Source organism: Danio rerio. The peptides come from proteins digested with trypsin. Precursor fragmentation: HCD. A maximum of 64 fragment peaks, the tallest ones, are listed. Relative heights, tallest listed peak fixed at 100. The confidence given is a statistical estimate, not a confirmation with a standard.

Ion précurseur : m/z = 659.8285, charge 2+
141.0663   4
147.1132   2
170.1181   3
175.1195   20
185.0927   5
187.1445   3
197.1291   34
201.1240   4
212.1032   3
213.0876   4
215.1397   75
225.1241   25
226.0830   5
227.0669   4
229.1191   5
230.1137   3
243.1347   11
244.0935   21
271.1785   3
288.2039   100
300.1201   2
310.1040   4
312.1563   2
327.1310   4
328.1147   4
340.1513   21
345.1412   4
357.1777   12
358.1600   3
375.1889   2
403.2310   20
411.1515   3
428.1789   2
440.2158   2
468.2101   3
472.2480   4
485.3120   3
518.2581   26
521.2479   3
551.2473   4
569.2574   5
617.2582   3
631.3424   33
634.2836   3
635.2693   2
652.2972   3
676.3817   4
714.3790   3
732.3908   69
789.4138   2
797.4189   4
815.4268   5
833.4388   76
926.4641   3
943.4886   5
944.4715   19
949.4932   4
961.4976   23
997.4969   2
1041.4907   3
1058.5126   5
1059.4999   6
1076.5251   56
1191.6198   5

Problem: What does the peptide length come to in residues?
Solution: Length: 11 residues.

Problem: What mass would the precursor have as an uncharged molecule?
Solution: From (m/z − 1.00728) × 2 we get 1317.642 Da.

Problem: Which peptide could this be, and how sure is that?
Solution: ELDQTTLDDIR
ID confidence: 99%
Runners-up: nothing close

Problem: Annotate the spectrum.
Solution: y1 175.1195; y2 288.2039; y3 403.2310; y4 518.2581; y5 631.3424; y6 732.3908; y7 833.4388; y8 961.4976; y9 1076.5251; b2 243.1347; b3 358.1600; y2-NH3 271.1785; y6-H2O 714.3790; y7-H2O 815.4268; y8-H2O 943.4886; y8-NH3 944.4715; y8-H2O^2 472.2480; y9-H2O 1058.5126; y9-NH3 1059.4999; b2-H2O 225.1241; b3-H2O 340.1513; b4-H2O 468.2101; b5-H2O 569.2574; a2 215.1397; internal LD-CO 201.1240; internal QT-H2O 212.1032; internal LD 229.1191; internal QT 230.1137; internal DQ 244.0935; internal DQT-H2O 327.1310; internal DQT 345.1412; internal LDQ 357.1777